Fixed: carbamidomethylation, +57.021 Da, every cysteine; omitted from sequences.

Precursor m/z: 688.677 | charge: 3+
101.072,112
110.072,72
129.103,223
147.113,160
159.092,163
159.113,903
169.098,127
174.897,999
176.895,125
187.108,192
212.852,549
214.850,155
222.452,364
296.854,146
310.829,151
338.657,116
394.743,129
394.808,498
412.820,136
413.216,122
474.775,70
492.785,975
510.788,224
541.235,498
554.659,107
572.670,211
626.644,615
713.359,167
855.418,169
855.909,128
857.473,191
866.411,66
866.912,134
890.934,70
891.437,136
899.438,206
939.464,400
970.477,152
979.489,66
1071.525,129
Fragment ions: 147.113 y1+ +K, 413.216 y3+ +HE, 713.359 y6+ +GKD, 899.438 y7+ +W, 970.477 y8+ +A, 1071.525 y9+ +T, 855.418 y15++, 890.934 y16++ +A, 939.464 y17++ +P, 626.644 y17+++, 187.108 b2+ +SV, 129.103 y1-H2O+, 169.098 b2-H2O+, 159.113 a2+, 110.072 immonium H, 159.092 immonium W, 891.437 y16++ M+1
Rank 1: SVPAAEHSTITAWGKDHEK
Posterior probability: 0.99
PTMs: none | Elemental formula: C90H138N26O30 | Intensity explained: 39% | Backbone bonds with an ion: 9 of 18 | Taxon: Homo sapiens

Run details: Sample from Homo sapiens. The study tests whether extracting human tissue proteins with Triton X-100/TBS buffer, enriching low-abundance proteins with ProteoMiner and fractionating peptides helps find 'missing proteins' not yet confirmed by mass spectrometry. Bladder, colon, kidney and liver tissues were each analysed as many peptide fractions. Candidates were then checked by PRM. Sample details: material: bladder tissue; method: LC-MS/MS, Q Exactive HF. Fragment ions were generated by HCD.